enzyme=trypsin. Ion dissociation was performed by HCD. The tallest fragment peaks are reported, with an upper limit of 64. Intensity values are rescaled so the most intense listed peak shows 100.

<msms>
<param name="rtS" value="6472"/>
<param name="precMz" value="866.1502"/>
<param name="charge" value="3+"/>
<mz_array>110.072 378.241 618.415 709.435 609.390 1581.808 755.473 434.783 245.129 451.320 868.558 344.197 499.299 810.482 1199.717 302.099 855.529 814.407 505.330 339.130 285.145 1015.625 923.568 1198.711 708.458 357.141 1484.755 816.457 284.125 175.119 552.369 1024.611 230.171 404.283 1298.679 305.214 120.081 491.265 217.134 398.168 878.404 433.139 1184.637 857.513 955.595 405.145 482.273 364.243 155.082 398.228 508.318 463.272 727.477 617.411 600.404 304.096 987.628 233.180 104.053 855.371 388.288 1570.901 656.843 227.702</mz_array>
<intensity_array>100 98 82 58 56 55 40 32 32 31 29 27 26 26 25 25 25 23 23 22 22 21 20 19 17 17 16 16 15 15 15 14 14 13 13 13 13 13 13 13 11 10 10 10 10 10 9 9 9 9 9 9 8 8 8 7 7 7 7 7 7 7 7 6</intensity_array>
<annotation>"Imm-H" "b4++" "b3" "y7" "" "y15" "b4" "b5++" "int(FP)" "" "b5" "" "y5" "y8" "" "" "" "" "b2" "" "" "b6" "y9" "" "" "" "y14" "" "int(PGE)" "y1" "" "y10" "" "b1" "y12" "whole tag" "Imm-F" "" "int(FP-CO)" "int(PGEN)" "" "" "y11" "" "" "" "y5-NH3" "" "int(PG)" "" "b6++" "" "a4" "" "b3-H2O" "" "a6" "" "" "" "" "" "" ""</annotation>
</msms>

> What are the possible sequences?
(tmtpro)-VTLHLFPGENC(cam)TLTPLPGVAR (99%)

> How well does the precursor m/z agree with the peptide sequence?
Theory gives m/z 866.1462; the error is then +4.6 ppm.

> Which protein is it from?
Protein cramped-like (CRAMP1, Q96RY5, Homo sapiens), residues 394 to 414.